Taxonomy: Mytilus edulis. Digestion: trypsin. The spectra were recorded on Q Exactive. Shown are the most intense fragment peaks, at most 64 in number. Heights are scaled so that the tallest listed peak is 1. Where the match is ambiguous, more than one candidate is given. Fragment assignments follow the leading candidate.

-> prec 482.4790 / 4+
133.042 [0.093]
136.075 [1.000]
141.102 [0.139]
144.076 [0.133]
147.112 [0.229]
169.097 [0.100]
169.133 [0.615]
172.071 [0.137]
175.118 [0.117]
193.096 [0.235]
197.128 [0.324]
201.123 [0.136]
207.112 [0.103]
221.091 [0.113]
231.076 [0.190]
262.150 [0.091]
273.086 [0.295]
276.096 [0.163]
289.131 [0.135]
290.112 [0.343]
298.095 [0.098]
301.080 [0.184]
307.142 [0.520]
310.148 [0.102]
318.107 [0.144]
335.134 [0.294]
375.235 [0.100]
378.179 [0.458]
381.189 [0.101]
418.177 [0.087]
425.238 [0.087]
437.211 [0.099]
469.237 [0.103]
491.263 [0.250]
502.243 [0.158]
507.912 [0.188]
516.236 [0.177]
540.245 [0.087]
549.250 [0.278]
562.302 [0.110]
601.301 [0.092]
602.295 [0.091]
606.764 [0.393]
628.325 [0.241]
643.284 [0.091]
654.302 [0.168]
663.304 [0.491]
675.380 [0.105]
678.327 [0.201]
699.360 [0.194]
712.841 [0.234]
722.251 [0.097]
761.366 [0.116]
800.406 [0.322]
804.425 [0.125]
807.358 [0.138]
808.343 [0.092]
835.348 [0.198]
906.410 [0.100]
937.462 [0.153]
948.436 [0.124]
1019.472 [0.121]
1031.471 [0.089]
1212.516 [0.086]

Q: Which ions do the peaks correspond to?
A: 147.11 y_1, 307.14 y_2, 378.18 y_3, 491.26 y_4, 628.33 y_5, 699.36 y_6, 800.41 y_7, 937.46 y_8, 469.24 y_8^2+, 549.25 y_9^2+, 1212.52 y_10, 606.76 y_10^2+, 663.30 y_11^2+, 712.84 y_12^2+, 761.37 y_13^2+, 507.91 y_13^3+, 172.07 b_2, 335.13 b_3, 602.30 b_6, 289.13 y_2-18, 290.11 y_2-17, 540.25 y_9-18^2+, 654.30 y_11-18^2+, 318.11 b_3-17, 144.08 a_2, 141.10 internal-AP-28, 169.10 internal-AP, 169.13 internal-PV-28, 193.10 internal-GY-28, 197.13 internal-PV, 221.09 internal-GY, 298.10 internal-C[Carbamidomethyl]H, 310.15 internal-HTA, 425.24 internal-PVLD, 133.04 immonium C(cam), 136.08 immonium Y

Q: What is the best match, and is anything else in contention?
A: NGYAPVLDC[Carbamidomethyl]HTAHIAC[Carbamidomethyl]K
Confidence in the match: almost certain, 99%

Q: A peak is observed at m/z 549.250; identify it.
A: m/z: 549.250 | Ion: y_9^2+ | Description: the last 9 residues (CHTAHIACK), charge 2+

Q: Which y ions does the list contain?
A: y1, y2, y3, y4, y5, y6, y7, y8, y9, y10, y11, y12 and y13.

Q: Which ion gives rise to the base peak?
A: The identity of the m/z 136.075 peak is immonium Y: the immonium ion of tyrosine.